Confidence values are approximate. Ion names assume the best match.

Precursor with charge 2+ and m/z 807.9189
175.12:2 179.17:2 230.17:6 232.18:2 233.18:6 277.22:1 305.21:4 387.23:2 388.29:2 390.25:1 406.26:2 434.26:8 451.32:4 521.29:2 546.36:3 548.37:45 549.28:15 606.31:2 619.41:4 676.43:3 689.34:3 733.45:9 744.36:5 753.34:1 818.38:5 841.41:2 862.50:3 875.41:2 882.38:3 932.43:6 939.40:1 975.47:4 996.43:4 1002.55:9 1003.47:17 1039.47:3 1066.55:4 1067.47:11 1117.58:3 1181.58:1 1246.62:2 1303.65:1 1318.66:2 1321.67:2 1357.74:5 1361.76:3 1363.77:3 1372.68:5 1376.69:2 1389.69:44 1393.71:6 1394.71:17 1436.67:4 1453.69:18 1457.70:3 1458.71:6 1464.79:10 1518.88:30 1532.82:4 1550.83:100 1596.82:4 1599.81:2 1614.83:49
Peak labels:
  305.21 whole tag
  406.26 a1
  434.26 b1
  451.32 y1
  521.29 a2
  548.37 y2
  549.28 b2
  606.31 b3
  619.41 y3
  676.43 y4
  689.34 b4-CH4SO
  733.45 y5
  753.34 b4
  818.38 b5-CH4SO
  862.50 y6
  875.41 b6-CH4SO
  882.38 b5
  932.43 b7-CH4SO
  939.40 b6
  996.43 b7
  1002.55 y8-CH4SO
  1003.47 b8-CH4SO
  1039.47 a8
  1066.55 y8
  1067.47 b8
  1117.58 y9-CH4SO
  1181.58 y9
  1614.83 parent
Matches:
1) (tmtpro)-EN(deam)GM(ox)EGGAPK(tmtpro) 99%
PTMs: a TMTpro tag on the N-terminus, deamidation on N2, oxidation on M4 and a TMTpro tag on K10
Elemental formula: C55[13C]14H113N13[15N]4O24S
Precursor mass error: +1.0 ppm
Bond coverage: 9 of 9
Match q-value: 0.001
Precursor neutral mass: 1613.823 Da
Residues the ladder does not order: none

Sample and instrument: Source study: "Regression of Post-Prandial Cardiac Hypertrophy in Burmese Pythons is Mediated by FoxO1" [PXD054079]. Taxonomy: Python bivittatus. Experimental condition: material: heart ventricle tissue; mixed: pooled feeding timepoints (TMT multiplex). Digestion was done with trypsin. Data were collected on Q Exactive HF-X. These are deconvoluted peaks, so an ion of higher charge, the precursor included, can appear at its 1+ m/z.